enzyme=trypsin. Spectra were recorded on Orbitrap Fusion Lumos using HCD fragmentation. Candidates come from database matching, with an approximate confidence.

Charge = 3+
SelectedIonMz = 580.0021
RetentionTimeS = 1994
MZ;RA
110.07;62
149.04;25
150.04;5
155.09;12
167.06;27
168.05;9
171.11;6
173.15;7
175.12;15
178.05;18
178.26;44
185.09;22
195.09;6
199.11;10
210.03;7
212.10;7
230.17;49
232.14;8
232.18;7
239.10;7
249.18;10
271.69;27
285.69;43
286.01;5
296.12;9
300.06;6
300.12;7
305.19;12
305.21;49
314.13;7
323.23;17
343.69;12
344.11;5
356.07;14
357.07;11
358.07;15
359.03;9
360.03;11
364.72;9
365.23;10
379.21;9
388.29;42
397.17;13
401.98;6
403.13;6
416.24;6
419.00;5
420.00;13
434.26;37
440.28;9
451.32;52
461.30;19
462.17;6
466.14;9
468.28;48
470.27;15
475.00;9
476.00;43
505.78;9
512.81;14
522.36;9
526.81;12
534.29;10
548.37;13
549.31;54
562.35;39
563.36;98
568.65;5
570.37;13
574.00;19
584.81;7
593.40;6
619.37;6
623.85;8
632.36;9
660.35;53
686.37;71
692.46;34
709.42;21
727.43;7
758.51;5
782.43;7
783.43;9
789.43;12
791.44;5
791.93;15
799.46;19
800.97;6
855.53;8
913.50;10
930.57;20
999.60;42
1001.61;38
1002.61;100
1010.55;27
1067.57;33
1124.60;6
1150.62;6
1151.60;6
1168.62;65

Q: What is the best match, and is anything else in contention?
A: HK(tmtpro)TGPNLHGLFGR
Estimated probability: 99%

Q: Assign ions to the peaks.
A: 686.37: y_6; 1168.62: y_11; 110.07: Imm-H; 549.31: y_5; 305.21: whole tag; 285.69: b_2 2+; 1067.57: y_10; 1010.55: y_9; 799.46: y_7; 574.00: p-H2O 3+; 175.12: y_1; 470.27: b_6 2+; 570.37: b_2; 526.81: b_7 2+; 343.69: y_6 2+; 913.50: y_8; 534.29: y_10 2+; 379.21: y_3; 364.72: b_4 2+; 505.78: y_9 2+; 623.85: b_9 2+; 232.14: y_2; 584.81: y_11 2+; 782.43: b_12 2+; 800.97: y_12 2+; 1151.60: y_11-NH3; 1150.62: y_11-H2O

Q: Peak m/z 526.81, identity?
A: For m/z 526.81, the assignment is b_7 2+: the first 7 residues (HKTGPNL), charge 2+.

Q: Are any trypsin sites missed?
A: 1 in total, after K2.

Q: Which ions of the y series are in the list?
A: y1, y2, y3, y5, y6, y7, y8, y9, y10, y11 and y12.

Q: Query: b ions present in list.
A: b2, b4, b6, b7, b9 and b12.